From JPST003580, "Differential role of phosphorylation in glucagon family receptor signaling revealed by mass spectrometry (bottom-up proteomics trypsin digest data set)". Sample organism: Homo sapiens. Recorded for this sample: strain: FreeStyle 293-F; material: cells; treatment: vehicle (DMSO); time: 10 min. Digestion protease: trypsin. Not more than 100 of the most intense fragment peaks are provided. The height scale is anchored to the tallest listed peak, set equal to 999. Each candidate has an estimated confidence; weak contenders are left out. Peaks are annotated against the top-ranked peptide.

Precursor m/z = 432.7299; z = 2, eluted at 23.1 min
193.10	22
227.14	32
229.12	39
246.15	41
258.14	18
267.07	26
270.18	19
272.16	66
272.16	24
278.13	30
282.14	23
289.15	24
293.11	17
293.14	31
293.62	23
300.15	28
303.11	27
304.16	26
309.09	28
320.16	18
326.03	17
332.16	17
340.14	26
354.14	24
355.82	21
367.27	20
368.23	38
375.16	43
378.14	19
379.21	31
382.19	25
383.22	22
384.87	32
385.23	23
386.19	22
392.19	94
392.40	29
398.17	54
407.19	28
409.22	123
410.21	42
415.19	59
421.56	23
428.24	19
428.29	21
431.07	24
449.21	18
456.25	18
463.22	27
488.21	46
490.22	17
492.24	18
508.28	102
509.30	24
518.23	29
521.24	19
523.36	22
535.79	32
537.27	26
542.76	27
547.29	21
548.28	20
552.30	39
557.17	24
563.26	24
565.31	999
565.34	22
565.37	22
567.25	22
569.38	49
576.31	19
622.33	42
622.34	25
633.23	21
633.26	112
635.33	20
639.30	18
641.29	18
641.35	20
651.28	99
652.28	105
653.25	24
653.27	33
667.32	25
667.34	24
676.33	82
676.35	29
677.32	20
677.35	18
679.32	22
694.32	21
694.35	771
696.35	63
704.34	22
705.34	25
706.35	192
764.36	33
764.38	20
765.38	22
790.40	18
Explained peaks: y5 565.31; y6 694.35; y3 409.22; y4 508.28; y3-NH3 392.19; y6-H2O 676.33; a2 272.16; y2 246.15; b2 300.15; b2-H2O 282.14; y5-NH3 548.28; y6-NH3 677.32; int GVY 320.16; b4 456.25
Proposed sequence: (cam)-IEGVYAR [low]
Observed mass: 863.445 Da